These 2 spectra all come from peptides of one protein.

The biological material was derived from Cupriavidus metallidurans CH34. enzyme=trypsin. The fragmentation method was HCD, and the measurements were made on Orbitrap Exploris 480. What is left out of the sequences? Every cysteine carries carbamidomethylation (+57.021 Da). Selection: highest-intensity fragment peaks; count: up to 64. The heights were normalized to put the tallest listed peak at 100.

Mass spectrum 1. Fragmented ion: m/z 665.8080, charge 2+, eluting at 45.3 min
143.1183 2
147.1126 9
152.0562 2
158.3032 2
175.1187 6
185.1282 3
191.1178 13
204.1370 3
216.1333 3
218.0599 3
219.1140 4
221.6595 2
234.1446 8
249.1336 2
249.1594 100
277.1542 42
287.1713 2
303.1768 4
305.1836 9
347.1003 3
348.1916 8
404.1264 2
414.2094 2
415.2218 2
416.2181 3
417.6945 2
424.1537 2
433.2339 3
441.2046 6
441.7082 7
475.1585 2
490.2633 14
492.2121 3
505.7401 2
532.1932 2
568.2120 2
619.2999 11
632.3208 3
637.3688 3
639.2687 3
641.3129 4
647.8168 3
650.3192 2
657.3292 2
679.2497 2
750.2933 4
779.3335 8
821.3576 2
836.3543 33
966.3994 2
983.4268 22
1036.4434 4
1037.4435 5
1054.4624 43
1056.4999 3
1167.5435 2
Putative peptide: YIAFGCEGQASK, probability 0.99
Peak identities:
147.11: y1
185.13: int(IA)
191.12: int(AF-CO)
216.13: y2-H2O
218.06: int(GC)
219.11: int(AF)
234.14: y2
249.16: a2
277.15: b2
287.17: y3-H2O
305.18: y3
347.10: int(GCE)
348.19: b3
416.22: y4-NH3
475.16: int(CEGQ)
490.26: y5
492.21: y9++
619.30: y6
779.33: y7
836.35: y8
966.40: y9-NH3
983.43: y9
1036.44: y10-H2O
1037.44: y10-NH3
1054.46: y10
1167.54: y11

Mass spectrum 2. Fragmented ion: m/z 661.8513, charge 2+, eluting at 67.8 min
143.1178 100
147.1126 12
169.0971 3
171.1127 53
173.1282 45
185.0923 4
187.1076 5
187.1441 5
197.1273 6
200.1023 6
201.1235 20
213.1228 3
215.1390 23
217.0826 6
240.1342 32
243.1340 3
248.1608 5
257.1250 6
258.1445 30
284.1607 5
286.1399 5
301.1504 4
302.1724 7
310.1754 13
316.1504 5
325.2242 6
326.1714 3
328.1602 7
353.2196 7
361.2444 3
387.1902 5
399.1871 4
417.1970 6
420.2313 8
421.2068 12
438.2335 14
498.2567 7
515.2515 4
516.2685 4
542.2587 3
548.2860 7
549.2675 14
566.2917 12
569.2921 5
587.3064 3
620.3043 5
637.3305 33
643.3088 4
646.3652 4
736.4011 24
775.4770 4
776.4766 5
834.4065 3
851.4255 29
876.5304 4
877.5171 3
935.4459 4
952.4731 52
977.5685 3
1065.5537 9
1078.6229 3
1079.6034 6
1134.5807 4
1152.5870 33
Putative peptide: AVSLTDVAQQYK, probability 0.99
Peak identities:
143.12: a2
147.11: y1
169.10: int(VS-H2O)
171.11: b2
173.13: int(SL-CO)
187.11: int(VS)
187.14: int(LT-CO)
197.13: int(LT-H2O)
200.10: int(AQ)
201.12: int(SL)
215.14: int(LT)
217.08: int(TD)
240.13: b3-H2O
257.13: int(QQ)
258.14: b3
284.16: int(SLT-H2O)
286.14: int(DVA)
302.17: int(SLT)
310.18: y2
316.15: int(TDV)
328.16: int(AQQ)
353.22: b4-H2O
387.19: int(TDVA)
417.20: int(SLTD)
421.21: y3-NH3
438.23: y3
548.29: y4-H2O
549.27: y4-NH3
566.29: y4
569.29: b6-H2O
587.31: b6
620.30: y5-NH3
637.33: y5
736.40: y6
851.43: y7
935.45: y8-NH3
952.47: y8
1065.55: y9
1134.58: y10-H2O
1152.59: y10

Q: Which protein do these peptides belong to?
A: Fructose-1,6-bisphosphate aldolase (cbbA3, Q1LR37).

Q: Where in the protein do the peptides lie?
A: YIAFGCEGQASK (320-331), AVSLTDVAQQYK (334-345).

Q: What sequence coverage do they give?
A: They cover 7% of the protein, 24 of its 354 residues.